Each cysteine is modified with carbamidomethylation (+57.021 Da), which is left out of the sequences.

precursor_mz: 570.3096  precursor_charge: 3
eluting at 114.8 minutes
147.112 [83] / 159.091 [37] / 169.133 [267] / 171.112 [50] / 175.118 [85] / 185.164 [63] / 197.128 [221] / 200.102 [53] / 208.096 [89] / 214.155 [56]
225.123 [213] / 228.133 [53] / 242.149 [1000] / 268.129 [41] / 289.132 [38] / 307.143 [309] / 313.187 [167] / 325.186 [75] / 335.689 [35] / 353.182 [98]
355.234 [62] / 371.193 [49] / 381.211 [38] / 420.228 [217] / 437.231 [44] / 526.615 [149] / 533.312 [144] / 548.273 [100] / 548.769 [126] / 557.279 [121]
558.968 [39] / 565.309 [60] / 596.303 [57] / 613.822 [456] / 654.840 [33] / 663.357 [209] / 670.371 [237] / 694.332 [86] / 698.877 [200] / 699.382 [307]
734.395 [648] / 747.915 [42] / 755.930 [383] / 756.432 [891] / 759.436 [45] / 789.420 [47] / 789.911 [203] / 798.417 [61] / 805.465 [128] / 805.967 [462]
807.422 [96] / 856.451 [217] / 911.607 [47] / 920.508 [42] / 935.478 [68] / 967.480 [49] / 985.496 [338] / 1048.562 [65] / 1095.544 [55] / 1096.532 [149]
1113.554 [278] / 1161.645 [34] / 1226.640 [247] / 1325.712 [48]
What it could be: {"LQAAVLQEWHILCK": 0.99}
Mods: only the fixed ones
Chemical formula: C78H125N21O20S
Explained intensity: 65%
Bond coverage: 13 of 13
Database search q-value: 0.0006
Peptide ends: one end was not made by the enzyme
Peak annotations: 242.149 [b2]; 734.395 [y12(2+)]; 613.822 [y9(2+)]; 985.496 [y7]; 307.143 [y2]; 699.382 [y11(2+) isotope]; 1113.554 [y8]; 1226.640 [y9]; 670.371 [y5]; 420.228 [y3]; 856.451 [y6]; 225.123 [b2-NH3]; 663.357 [y10(2+)]; 789.911 [y13-NH3(2+)]; 698.877 [y11(2+)]; 313.187 [b3]; 1096.532 [y8-NH3]; 533.312 [y4]; 548.769 [y8-NH3(2+)]; 557.279 [y8(2+)]; 548.273 [y8-H2O(2+)]; 353.182 [internal-LQE-H2O]; 147.112 [y1]; 355.234 [internal-AAVL]; 798.417 [y13(2+)]; 214.155 [a2]; 1095.544 [y8-H2O]; 200.102 [internal-QA]; 171.112 [internal-AV]; 967.480 [y7-H2O]; 371.193 [internal-LQE]; 1325.712 [y10]; 789.420 [y13-H2O(2+)]; 437.231 [internal-WHI]; 289.132 [y2-H2O]; 159.091 [immonium W]; 335.689 [y5(2+)]; 654.840 [y10-NH3(2+)]

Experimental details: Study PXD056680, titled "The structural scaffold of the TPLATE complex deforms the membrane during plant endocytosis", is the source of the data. Sample organism: Arabidopsis thaliana. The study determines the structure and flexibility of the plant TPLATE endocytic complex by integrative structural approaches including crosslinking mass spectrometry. Cleavage enzyme: trypsin.